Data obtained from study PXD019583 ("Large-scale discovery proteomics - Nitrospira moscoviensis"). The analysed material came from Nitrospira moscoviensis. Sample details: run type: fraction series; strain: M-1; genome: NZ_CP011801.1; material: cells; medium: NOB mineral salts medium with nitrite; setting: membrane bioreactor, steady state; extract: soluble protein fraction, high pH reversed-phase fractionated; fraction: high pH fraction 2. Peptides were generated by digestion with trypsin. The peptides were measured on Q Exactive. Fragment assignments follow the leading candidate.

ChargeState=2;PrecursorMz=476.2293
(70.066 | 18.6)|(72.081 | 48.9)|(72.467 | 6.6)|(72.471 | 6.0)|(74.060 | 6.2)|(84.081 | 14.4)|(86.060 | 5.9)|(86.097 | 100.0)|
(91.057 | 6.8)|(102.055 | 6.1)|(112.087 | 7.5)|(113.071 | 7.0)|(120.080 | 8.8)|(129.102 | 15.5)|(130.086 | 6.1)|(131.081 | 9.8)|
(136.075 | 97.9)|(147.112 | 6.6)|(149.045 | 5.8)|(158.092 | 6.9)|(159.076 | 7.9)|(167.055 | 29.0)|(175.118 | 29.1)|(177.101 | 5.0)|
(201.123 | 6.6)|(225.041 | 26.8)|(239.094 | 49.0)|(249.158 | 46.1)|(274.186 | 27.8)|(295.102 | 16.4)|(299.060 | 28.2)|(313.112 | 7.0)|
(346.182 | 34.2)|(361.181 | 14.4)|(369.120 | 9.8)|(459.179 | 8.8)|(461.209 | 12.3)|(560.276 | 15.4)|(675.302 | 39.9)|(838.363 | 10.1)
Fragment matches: 175.12 = y1, 346.18 = y3, 461.21 = y4, 560.28 = y5, 675.30 = y6, 838.36 = y7, 158.09 = y1-NH3, 249.16 = a2, 72.08 = imm(V), 86.10 = imm(L/I), 112.09 = imm(R-NH3), 136.08 = imm(Y)
Suggested sequence: LYDVDGNR (0.99)
Precursor error: -1.8 ppm | Backbone bonds with an ion: 6 of 7 | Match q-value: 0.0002 | Organism: Nitrospira moscoviensis | Observed mass: 950.444 Da | Order not shown by the fragments: G6-N7